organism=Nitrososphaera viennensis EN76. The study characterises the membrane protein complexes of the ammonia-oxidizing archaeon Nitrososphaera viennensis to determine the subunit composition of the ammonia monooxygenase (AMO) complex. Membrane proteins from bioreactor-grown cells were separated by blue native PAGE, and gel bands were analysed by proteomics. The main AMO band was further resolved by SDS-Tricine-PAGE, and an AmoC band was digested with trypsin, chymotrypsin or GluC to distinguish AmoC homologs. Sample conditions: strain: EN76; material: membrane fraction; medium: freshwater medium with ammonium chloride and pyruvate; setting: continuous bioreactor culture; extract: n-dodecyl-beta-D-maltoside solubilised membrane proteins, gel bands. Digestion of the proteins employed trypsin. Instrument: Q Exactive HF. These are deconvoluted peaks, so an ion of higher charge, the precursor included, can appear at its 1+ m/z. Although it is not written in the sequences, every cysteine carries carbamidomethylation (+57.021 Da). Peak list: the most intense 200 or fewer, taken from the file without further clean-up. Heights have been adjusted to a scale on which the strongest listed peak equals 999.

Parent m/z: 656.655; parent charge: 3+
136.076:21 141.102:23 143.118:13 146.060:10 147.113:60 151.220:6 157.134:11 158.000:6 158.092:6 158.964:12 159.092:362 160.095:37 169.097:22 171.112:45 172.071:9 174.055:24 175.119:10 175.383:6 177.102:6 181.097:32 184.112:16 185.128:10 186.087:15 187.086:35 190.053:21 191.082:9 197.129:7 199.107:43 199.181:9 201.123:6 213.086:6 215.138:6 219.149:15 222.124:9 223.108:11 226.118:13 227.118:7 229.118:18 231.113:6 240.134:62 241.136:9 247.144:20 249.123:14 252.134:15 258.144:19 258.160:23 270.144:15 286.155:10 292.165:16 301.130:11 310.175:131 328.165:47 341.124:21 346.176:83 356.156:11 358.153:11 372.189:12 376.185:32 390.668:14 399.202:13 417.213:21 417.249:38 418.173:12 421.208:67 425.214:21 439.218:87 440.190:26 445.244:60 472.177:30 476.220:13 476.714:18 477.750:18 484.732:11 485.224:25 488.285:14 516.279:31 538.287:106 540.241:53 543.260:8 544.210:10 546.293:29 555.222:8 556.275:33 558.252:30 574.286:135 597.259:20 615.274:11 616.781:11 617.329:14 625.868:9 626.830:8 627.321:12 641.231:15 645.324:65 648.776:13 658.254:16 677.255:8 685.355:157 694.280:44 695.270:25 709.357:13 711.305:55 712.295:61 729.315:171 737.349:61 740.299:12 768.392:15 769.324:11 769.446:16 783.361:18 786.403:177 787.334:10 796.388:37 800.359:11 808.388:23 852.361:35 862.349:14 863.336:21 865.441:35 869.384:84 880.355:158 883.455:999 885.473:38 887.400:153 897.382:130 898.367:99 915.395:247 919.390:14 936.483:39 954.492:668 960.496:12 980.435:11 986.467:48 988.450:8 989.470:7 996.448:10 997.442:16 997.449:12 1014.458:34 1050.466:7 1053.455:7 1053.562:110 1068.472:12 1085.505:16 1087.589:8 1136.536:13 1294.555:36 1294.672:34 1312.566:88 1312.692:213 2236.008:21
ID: EKNADGNWVAPTFVEYK (confident)
Molecular formula: C90H130N22O28
Calculated mass: 1966.9425 Da
Cleavages seen: 14 of 16
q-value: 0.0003
From protein: Uncharacterized protein (NVIE_027290, A0A060HPE4)
Protein positions: 164-180
Protein's organism: Nitrososphaera viennensis
Measured neutral mass: 1966.943 Da
Residues the ladder does not order: E1-K2, A4-D5
Labelled peaks: imm(Y) 136.076; int AP-CO 141.102; int VA-CO 143.118; y1 147.113; int NA-CO 158.092; imm(W) 159.092; imm(W) iso1 160.095; int AP 169.097; int VA 171.112; int GN 172.071; int PT-H2O 181.097; int NA 186.087; int PT 199.107; int VE-CO 201.123; int FV-CO 219.149; int VE 229.118; int TF-H2O 231.113; b2-H2O 240.134; b2-H2O iso1 241.136; int FV 247.144; int TF 249.123; int APT-H2O 252.134; b2 258.144; int WV-CO 258.160; int APT 270.144; int WV 286.155; y2-H2O 292.165; int NW 301.130; y2 310.175; int PTF-H2O 328.165; int PTF 346.176; b7-H2O++ 356.156; int GNW 358.153; b3 372.189; int FVE 376.185; int APTF 417.213; y3-H2O 421.208; b4-H2O 425.214; y3 439.218; int PTFV 445.244; y8++ 477.750; y4 538.287; b5-H2O 540.241; b5 558.252; int PTFVE 574.286; b6-H2O 597.259; b6 615.274; y5 685.355; b7-H2O 711.305; b7-NH3 712.295; b7 729.315; int PTFVEY 737.349; y6-H2O 768.392; y6 786.403; y7-H2O 865.441; y7 883.455; a8 887.400; b8-H2O 897.382; b8-NH3 898.367; b8 915.395; y8-H2O 936.483; y8 954.492; a9 986.467; b9-H2O 996.448; b9-NH3 997.442; b9-H2O iso1 997.449; b9 1014.458; y9 1053.562; b10-NH3 1068.472; b10 1085.505